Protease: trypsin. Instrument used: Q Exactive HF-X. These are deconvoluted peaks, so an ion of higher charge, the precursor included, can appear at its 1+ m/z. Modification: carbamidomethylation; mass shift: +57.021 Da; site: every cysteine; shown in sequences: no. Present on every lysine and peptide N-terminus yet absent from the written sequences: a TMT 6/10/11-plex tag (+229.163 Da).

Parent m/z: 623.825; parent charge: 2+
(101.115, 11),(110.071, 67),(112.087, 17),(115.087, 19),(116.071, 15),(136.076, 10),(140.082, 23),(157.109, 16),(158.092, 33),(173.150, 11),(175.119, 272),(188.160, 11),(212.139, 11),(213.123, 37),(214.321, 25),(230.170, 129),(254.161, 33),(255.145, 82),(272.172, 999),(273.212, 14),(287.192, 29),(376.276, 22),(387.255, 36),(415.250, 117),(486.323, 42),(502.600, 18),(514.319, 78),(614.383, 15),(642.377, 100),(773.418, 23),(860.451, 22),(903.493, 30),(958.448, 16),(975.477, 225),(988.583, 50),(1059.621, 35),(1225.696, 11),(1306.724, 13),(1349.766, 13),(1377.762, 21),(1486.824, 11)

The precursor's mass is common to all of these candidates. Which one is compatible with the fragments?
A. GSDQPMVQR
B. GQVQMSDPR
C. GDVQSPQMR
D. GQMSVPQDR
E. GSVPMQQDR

GQVQMSDPR, labeled B. Matched b and y ions stand at 2 for A, 9 for B, 2 for C, 3 for D and 2 for E.

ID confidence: high
Peaks accounted for: [(112.087, "imm(R-NH3)"), (157.109, "y1-H2O"), (158.092, "y1-NH3"), (175.119, "y1"), (230.170, "tag ion"), (254.161, "y2-H2O"), (255.145, "y2-NH3"), (272.172, "y2"), (287.192, "b1"), (387.255, "a2"), (415.250, "b2"), (486.323, "a3"), (514.319, "b3"), (614.383, "a4"), (642.377, "b4"), (773.418, "b5"), (860.451, "b6"), (958.448, "b7-NH3"), (975.477, "b7")]